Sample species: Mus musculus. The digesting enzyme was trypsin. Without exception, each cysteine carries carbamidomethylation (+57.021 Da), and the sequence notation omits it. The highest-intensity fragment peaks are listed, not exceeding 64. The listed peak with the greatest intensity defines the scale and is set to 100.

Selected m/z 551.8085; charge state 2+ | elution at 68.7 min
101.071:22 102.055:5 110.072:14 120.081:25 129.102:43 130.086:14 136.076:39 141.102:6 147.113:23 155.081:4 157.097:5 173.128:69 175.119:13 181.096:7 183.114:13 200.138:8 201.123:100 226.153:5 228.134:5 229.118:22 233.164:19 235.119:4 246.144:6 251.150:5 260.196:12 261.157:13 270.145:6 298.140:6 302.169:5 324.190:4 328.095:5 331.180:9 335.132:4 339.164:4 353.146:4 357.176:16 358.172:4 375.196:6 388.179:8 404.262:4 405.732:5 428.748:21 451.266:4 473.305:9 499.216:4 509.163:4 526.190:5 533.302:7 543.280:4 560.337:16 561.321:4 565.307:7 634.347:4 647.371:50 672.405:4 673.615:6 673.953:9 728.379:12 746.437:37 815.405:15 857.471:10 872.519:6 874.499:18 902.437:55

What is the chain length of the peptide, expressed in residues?
Residue count: 11.

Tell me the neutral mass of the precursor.
Applying (m/z − 1.00728) × 2 yields 1101.602 Da.

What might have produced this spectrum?
DIQVSSGGVLK
Estimated probability: 99%

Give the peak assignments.
* 101.071 = imm Q
* 129.102 = y1-H2O
* 130.086 = y1-NH3
* 147.113 = y1
* 157.097 = internal-GV
* 200.138 = internal-QV-CO
* 201.123 = a2
* 228.134 = internal-QV
* 229.118 = b2
* 260.196 = y2
* 324.190 = y7++
* 339.164 = b3-H2O
* 357.176 = b3
* 428.748 = y9-H2O++
* 473.305 = y5
* 543.280 = b5
* 560.337 = y6
* 647.371 = y7
* 746.437 = y8
* 857.471 = y9-NH3
* 874.499 = y9
Probably co-isolated: SLSSYNYIR (2+), giving y1 175.119, y3 451.266, y4 565.307, y6 815.405, y7 902.437